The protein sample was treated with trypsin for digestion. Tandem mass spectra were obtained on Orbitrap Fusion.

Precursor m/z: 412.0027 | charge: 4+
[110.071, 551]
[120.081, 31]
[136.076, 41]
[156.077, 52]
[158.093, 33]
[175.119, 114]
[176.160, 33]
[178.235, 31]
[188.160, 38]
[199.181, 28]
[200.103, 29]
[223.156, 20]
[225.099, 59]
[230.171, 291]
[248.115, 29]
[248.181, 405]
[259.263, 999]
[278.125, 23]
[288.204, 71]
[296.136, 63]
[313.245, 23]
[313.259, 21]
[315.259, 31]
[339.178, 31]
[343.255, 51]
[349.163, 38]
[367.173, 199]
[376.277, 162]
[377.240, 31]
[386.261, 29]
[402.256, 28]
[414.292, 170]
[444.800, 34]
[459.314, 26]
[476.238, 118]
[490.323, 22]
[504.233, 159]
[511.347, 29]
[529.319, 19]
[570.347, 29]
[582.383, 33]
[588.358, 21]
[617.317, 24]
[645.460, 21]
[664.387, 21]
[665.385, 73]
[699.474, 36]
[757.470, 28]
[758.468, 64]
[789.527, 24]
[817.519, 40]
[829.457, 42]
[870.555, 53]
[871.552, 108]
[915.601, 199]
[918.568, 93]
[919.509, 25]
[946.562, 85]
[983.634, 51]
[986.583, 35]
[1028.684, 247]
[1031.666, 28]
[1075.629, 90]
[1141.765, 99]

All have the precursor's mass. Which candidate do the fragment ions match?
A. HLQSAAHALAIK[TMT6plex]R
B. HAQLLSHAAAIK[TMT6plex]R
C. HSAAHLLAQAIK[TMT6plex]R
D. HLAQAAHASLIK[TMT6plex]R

C
The b and y ion matches total 2 for A, 2 for B, 10 for C and 2 for D.

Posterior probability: 99%
What each peak is: {"175.119": "y1", "645.460": "y3", "915.601": "y6", "1028.684": "y7", "1141.765": "y8", "225.099": "b2", "296.136": "b3", "367.173": "b4", "504.233": "b5", "617.317": "b6", "158.093": "y1-NH3", "699.474": "y4-NH3", "278.125": "b3-H2O", "349.163": "b4-H2O", "339.178": "a4", "476.238": "a5", "110.071": "Imm-H", "230.171": "tag ion"}